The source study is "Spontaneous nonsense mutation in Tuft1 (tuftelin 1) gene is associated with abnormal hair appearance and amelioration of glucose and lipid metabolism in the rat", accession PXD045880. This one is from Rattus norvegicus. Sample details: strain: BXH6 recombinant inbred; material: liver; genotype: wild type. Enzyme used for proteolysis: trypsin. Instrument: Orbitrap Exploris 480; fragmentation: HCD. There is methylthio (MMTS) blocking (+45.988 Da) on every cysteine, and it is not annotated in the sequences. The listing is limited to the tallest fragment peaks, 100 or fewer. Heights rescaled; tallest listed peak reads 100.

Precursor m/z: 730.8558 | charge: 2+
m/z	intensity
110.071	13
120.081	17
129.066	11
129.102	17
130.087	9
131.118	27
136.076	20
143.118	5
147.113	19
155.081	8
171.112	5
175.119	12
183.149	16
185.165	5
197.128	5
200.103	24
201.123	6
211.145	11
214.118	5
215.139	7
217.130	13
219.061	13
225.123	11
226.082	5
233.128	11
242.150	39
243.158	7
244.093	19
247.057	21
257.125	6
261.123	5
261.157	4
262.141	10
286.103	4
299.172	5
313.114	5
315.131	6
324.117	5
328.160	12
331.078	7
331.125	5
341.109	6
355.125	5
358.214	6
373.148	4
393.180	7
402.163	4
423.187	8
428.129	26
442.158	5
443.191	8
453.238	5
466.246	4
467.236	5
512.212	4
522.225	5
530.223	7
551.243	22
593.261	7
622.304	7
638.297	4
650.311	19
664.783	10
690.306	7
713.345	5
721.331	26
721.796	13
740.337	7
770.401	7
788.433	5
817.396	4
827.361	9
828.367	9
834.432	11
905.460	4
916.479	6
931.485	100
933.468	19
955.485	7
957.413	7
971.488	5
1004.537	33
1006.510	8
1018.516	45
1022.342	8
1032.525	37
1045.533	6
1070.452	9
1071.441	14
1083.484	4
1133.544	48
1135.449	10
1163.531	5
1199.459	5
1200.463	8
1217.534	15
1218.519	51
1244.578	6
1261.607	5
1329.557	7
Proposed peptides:
#1 AGAQDSPLAVQVCR [confident]
Modifications: only the fixed ones | Molecular formula: C59H101N19O20S2 | Calculated mass: 1459.6912 Da | Explained intensity: 32% | Backbone bonds with an ion: 11 of 13 | Precursor neutral mass: 1459.697 Da | Order not shown by the fragments: A1-G2, L8-A9
Ions assigned:
ion	m/z
b2	129.066
y1	175.119
b3	200.103
GAQ internal	257.125
AVQ internal	299.172
QDS-H2O internal	313.114
AQD internal	315.131
y2	324.117
b4	328.160
QDS internal	331.125
AQDS internal	402.163
y3	423.187
b5	443.191
y8(2+)	466.246
b6-H2O	512.212
b6	530.223
y4	551.243
y11-H2O(2+)	622.304
y5	650.311
y7	834.432
y8	931.485
y9	1018.516
y10	1133.544
y11-NH3	1244.578
y11	1261.607